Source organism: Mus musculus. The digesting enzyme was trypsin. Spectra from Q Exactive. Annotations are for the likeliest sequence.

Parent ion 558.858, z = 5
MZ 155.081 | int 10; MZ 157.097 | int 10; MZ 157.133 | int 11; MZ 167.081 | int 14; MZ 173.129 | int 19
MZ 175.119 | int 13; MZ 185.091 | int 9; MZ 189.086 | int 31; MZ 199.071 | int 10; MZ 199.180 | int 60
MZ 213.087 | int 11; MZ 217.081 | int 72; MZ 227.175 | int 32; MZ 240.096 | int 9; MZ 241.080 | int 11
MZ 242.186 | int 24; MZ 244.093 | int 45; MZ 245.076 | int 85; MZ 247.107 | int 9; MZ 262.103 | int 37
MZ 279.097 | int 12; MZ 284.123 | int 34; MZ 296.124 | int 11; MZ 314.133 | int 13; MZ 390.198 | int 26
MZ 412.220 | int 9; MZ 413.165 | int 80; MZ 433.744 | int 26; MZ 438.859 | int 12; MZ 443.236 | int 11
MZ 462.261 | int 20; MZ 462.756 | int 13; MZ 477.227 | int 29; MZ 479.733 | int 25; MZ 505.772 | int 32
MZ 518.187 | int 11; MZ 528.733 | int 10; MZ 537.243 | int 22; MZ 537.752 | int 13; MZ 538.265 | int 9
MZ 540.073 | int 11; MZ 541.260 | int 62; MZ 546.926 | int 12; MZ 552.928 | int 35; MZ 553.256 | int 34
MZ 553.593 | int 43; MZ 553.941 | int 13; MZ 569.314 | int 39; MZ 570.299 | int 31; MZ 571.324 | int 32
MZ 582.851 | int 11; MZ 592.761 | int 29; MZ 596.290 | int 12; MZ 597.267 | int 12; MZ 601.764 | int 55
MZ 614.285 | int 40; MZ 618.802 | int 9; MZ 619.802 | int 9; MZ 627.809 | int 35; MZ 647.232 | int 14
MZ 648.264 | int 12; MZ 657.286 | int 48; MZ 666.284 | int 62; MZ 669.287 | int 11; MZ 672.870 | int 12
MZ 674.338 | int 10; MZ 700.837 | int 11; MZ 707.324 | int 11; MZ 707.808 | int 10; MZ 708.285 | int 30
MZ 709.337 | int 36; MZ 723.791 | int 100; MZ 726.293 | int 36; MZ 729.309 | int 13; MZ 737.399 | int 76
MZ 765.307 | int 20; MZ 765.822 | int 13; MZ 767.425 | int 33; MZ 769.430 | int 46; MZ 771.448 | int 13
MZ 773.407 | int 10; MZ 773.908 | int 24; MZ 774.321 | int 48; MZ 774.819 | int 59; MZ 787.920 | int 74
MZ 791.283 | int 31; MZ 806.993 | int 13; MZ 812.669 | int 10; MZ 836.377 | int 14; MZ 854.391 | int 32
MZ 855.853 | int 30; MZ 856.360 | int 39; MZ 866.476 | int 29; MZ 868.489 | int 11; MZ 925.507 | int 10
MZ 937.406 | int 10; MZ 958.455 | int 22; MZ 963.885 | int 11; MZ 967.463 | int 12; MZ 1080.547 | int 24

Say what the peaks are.
199.180 [a(2)], 227.175 [b(2)], 244.093 [y(2)-H2O], 245.076 [y(2)-NH3], 262.103 [y(2)], 284.123 [int(PGE)], 296.124 [int(EPS-H2O)], 314.133 [int(EPS)], 390.198 [y(3)], 413.165 [int(PGEE)], 477.227 [y(4)], 479.733 [y(8) 2+], 528.733 [y(9)-NH3 2+], 537.243 [y(9) 2+], 592.761 [y(10)-H2O 2+], 597.267 [y(5)-NH3], 601.764 [y(10) 2+], 614.285 [y(5)], 657.286 [y(11)-H2O 2+], 666.284 [y(11) 2+], 723.791 [y(12) 2+], 729.309 [y(6)], 765.307 [y(13)-H2O 2+], 765.822 [y(13)-NH3 2+], 767.425 [b(7)], 774.321 [y(13) 2+], 774.819 [y(13) 2+ isotope], 812.669 [y(21) 3+], 855.853 [y(14) 2+], 856.360 [y(14) 2+ isotope], 958.455 [y(8)], 963.885 [y(16) 2+], 1080.547 [b(10)]

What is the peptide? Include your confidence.
LLKPGEEPSEYTDEEDTKDHSKQD (confidence 0.99)

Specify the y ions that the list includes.
y2, y3, y4, y5, y6, y8, y9, y10, y11, y12, y13, y14, y16 and y21.

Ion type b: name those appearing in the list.
b2, b7 and b10.

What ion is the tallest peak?
m/z 723.791 is assigned as y(12) 2+, that is, the last 12 residues (DEEDTKDHSKQD), charge 2+.